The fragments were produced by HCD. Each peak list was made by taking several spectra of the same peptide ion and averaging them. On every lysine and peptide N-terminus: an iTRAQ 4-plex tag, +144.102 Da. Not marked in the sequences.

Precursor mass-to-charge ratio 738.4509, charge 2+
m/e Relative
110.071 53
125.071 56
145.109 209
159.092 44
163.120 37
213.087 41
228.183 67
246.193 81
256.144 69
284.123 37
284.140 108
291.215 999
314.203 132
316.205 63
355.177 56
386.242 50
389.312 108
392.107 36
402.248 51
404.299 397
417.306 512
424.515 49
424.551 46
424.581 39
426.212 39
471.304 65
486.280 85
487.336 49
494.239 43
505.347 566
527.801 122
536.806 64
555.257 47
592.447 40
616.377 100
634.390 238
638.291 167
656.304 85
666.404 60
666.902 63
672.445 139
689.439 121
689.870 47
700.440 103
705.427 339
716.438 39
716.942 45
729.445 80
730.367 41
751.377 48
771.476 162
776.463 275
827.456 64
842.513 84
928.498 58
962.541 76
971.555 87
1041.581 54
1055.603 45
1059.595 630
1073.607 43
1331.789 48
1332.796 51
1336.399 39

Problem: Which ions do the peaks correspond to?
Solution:
y1: 291.22
y2: 404.30
y3: 505.35
y4: 634.39
y5: 705.43
y6: 776.46
y7: 962.54
y8: 1059.60
b1: 417.31
b3: 700.44
b4: 771.48
b4++: 386.24
b5: 842.51
b6: 971.56
b6++: 486.28
b7++: 536.81
y3-H2O: 487.34
y4-H2O: 616.38
y8-H2O: 1041.58
b7-H2O++: 527.80
a1: 389.31
a3: 672.45
parent-H2O++: 729.45
internal-PW-CO: 256.14
internal-PW: 284.14
internal-PWA: 355.18
internal-PWAA: 426.21
internal-PWAAE: 555.26
internal-PWAAET: 656.30
immonium W: 159.09
whole tag: 145.11

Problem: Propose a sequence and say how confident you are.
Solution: KPWAAETIK
Certainty: 0.99

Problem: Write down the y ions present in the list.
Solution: y1, y2, y3, y4, y5, y6, y7 and y8.